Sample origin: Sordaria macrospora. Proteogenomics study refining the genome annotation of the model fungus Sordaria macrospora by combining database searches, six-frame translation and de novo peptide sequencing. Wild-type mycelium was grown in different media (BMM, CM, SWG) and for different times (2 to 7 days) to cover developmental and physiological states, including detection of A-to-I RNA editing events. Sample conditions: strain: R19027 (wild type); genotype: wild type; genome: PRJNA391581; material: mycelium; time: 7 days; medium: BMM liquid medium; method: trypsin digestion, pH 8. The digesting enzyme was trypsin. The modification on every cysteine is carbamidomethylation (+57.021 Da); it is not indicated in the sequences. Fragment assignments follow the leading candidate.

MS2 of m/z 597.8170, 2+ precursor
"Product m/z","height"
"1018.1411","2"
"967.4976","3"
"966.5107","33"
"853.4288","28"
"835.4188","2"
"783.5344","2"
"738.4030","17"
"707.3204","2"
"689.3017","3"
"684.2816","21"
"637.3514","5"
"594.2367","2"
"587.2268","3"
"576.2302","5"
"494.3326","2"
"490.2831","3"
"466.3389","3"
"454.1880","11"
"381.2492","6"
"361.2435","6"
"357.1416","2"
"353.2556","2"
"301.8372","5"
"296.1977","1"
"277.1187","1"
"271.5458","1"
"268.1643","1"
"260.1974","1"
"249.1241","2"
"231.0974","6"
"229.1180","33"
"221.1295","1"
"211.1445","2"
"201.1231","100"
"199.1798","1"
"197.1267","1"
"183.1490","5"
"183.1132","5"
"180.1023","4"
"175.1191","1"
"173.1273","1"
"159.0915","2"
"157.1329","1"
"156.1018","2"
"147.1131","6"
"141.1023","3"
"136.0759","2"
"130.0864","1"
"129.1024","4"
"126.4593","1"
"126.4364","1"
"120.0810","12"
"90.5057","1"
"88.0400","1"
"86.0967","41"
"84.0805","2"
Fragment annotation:
147.1131: y1 +K
260.1974: y2 +I
361.2435: y3 +T
490.2831: y4 +E
637.3514: y5 +F
738.4030: y6 +T
853.4288: y7 +D
966.5107: y8 +L
229.1180: b2 +DI
129.1024: y1-H2O
130.0864: y1-NH3
835.4188: y7-H2O
88.0400: a1
201.1231: a2
221.1295: TF-CO internal
231.0974: ET internal
249.1241: TF internal
277.1187: FE internal
84.0805: immonium K-NH3
86.0967: immonium L/I
120.0810: immonium F
Ranked matches: {"DILDTFETIK": 0.99}
Mods: none
Chemical formula: C54H87N11O19
Monoisotopic mass: 1193.6180 Da
Precursor mass error: +1.2 ppm
Bond coverage: 8 of 9
Taxon: Sordaria macrospora
Precursor neutral mass: 1193.619 Da
Specificity: one end was not made by the enzyme
Residues the ladder does not order: D1-I2